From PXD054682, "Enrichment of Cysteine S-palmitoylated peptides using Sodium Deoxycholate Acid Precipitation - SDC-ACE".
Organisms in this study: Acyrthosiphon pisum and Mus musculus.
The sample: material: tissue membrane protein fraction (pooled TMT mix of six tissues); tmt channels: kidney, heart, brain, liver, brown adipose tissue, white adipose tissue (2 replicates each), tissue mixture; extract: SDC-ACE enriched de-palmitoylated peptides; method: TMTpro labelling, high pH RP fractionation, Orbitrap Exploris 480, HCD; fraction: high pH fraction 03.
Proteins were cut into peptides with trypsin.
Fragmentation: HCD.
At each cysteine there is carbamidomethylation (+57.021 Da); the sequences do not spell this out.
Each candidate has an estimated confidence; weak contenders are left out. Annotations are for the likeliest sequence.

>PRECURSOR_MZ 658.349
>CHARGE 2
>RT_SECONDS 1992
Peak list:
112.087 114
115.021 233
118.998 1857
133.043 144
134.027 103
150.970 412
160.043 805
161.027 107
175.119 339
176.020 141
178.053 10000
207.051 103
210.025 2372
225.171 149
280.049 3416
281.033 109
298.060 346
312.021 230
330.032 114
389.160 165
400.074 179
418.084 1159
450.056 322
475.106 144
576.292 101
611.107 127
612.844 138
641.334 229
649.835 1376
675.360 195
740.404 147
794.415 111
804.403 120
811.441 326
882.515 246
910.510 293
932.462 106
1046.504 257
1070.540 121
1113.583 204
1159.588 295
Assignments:
mz,ion
175.119,y(1)
576.292,y(5)
675.360,y(6)
804.403,y(7)
932.462,y(8)
1046.504,y(9)
1159.588,y(10)
641.334,b(5)
740.404,b(6)
811.441,b(7)
910.510,b(8)
1070.540,b(9)
389.160,y(3)-NH3
794.415,b(7)-NH3
882.515,a(8)
649.835,parent-NH3^2
112.087,R-NH3 immonium
133.043,C(cam) immonium
Suggested sequence: RLNQEVAVCAR 0.99
Share of listed intensity explained: 17%
Bonds covered: 10 of 10
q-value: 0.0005
From protein: Cytochrome c oxidase assembly protein COX18, mitochondrial (Cox18, Q8VC74)
Location: 122-132
Organism: Mus musculus
Stretches of unproven order: none